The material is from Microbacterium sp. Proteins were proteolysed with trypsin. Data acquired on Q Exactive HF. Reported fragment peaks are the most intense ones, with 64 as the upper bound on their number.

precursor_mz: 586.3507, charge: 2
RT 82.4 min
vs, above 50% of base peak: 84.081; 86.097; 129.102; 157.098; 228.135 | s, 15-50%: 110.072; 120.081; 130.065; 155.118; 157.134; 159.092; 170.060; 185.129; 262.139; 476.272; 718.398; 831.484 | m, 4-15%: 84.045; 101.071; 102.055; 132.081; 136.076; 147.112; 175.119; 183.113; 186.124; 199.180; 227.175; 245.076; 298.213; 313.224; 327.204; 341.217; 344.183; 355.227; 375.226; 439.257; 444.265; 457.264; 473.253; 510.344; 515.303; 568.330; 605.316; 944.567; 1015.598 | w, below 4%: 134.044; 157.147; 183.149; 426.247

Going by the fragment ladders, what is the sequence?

The precursor ion (m/z 586.3507, charge 2+) has a neutral mass of 1170.687 Da.

Starting from water plus a proton (19.018), the y series reads from the C-terminus:
y1 147.112: +128.094 = K
y2 262.139: +115.027 = D
y3 375.226: +113.087 = L/I
y4 476.272: +101.046 = T
y5 605.316: +129.044 = E
y6 718.398: +113.082 = L/I
y7 831.484: +113.086 = L/I
y8 944.567: +113.083 = L/I
y9 1015.598: +71.031 = A
MH+ exceeds the last y ion by 156.10, corresponding to a gap that may be R, or G + V (this step gives no order)

For the b series, read from the N-terminus and start from a proton (1.007):
b 157.098: +156.091 = a gap that may be R, or G + V (this step gives no order)
b 228.135: +71.037 = A
b 341.217: +113.082 = L/I

Combined: [156.091 Da]ALLLETLDK. These steps give only the mass of each gap. L stands for leucine or isoleucine, which have the same mass.

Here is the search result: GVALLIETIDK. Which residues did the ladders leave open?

156.091 Da is GV, whose residues add up to 156.090.
The peptide's calculated mass is 1170.686 Da.

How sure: 99%
Peak labels:
147.112: y1
262.139: y2
375.226: y3
476.272: y4
605.316: y5
718.398: y6
831.484: y7
944.567: y8
1015.598: y9
157.098: b2
228.135: b3
341.217: b4
129.102: a2
313.224: a4
157.134: internal-AL-CO
185.129: internal-AL
199.180: internal-LL-CO
227.175: internal-LL
298.213: internal-ALL
344.183: internal-IET
457.264: internal-LIET
84.045: immonium E-H2O
84.081: immonium K-NH3
86.097: immonium L/I
102.055: immonium E